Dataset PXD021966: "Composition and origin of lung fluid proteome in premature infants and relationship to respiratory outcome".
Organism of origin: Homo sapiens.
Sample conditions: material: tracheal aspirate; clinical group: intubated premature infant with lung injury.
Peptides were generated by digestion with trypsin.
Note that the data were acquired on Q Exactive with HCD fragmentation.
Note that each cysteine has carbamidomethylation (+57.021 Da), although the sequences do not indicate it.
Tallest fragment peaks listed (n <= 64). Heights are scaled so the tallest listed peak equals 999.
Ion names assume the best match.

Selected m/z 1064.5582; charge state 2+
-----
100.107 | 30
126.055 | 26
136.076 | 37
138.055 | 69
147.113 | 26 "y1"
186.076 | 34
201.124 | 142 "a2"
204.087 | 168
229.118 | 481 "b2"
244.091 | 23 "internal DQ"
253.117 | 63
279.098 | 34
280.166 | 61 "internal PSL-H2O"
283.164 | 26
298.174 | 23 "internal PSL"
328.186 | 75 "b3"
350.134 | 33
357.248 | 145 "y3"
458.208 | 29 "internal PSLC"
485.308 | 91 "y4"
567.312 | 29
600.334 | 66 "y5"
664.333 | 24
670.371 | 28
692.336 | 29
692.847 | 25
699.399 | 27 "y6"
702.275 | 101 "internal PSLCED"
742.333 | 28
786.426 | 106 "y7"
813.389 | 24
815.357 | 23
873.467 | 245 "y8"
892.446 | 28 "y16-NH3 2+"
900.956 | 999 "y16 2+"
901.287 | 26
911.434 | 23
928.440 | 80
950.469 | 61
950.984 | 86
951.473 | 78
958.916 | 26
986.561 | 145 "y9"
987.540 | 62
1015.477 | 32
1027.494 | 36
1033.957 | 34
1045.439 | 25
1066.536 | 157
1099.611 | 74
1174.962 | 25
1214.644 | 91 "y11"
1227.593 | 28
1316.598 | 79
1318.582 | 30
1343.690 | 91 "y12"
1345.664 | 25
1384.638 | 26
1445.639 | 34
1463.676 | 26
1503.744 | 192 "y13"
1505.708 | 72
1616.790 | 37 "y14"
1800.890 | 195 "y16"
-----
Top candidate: DLVPSLCEDLLSSVDQPLK
Estimated confidence: high
Modifications: only the fixed ones
Chemical formula: C92H154N22O33S
Calculated mass: 2127.0769 Da
Explained intensity: 65%
Protein match: F-actin-capping protein subunit beta (CAPZB, P47756)
Position in protein: 30-48
Species: Homo sapiens
Neutral mass: 2127.102 Da
Peptide ends: one end was not made by the enzyme